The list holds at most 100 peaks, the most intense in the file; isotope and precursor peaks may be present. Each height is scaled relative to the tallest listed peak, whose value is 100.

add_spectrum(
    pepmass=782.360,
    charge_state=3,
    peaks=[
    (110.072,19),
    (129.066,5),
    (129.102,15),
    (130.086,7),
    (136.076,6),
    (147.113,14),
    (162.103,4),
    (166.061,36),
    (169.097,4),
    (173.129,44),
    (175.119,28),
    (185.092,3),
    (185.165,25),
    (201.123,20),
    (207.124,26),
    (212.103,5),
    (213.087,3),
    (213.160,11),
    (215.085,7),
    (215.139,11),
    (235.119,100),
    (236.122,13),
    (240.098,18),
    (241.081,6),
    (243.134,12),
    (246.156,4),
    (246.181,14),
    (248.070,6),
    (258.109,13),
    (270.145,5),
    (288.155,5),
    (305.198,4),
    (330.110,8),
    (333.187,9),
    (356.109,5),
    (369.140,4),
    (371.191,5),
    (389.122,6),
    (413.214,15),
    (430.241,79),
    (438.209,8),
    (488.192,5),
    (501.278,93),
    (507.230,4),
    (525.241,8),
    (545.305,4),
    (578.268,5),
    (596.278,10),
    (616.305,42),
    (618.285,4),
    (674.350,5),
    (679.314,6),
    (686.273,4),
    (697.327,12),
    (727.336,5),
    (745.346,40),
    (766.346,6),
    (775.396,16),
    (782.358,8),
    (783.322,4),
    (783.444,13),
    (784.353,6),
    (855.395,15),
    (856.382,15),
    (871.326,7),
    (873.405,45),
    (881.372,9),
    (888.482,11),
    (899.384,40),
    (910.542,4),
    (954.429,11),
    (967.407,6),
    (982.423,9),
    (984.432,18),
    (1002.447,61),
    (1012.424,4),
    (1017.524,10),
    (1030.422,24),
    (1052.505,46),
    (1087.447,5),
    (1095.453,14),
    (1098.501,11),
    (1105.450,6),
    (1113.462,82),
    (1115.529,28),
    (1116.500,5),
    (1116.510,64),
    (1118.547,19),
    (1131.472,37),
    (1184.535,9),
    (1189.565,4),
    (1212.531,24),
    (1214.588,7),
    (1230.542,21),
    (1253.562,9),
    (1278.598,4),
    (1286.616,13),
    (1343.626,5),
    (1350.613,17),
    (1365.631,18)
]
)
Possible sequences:
#1 GGVSHSATSDMTVIEQEDAPSAR (almost certain)
Modifications: none
Molecular formula: C94H153N29O39S
Intensity explained: 61%
Backbone bonds with an ion: 18 of 22
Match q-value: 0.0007
Precursor neutral mass: 2344.058 Da
Annotated peaks: 175.119 -> y1, 246.156 -> y2, 333.187 -> y3, 430.241 -> y4, 501.278 -> y5, 616.305 -> y6, 745.346 -> y7, 873.405 -> y8, 1002.447 -> y9, 1115.529 -> y10, 954.429 -> y18 2+, 438.209 -> b5, 525.241 -> b6, 596.278 -> b7, 697.327 -> b8, 784.353 -> b9, 899.384 -> b10, 1030.422 -> b11, 1131.472 -> b12, 1230.542 -> b13, 1343.626 -> b14, 413.214 -> y4-NH3, 727.336 -> y7-H2O, 855.395 -> y8-H2O, 856.382 -> y8-NH3, 984.432 -> y9-H2O, 1098.501 -> y10-NH3, 507.230 -> b6-H2O, 578.268 -> b7-H2O, 679.314 -> b8-H2O, 766.346 -> b9-H2O, 881.372 -> b10-H2O, 1113.462 -> b12-H2O, 1212.531 -> b13-H2O, 782.358 -> precursor 3+, 169.097 -> internal AP, 173.129 -> internal TV-CO, 185.092 -> internal PS, 185.165 -> internal VI-CO, 201.123 -> internal TV, 213.160 -> internal VI, 215.139 -> internal IE-CO, 240.098 -> internal EQ-H2O, 243.134 -> internal IE, 258.109 -> internal EQ, 371.191 -> internal IEQ, 110.072 -> imm. H

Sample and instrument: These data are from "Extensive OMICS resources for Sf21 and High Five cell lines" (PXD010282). Species in the dataset: Spodoptera frugiperda and Trichoplusia ni. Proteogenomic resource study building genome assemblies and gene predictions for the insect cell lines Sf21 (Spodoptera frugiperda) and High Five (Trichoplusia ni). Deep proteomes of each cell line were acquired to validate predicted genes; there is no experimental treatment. The sample: strain: Sf21; material: cells; extract: tryptic peptides, high pH reversed-phase prefractionated; method: MaxQuant Andromeda peak list, HCD FTMS. The digest was prepared with trypsin. Peaks come from MaxQuant's processed lists, in which most multiply charged fragments are given as 1+.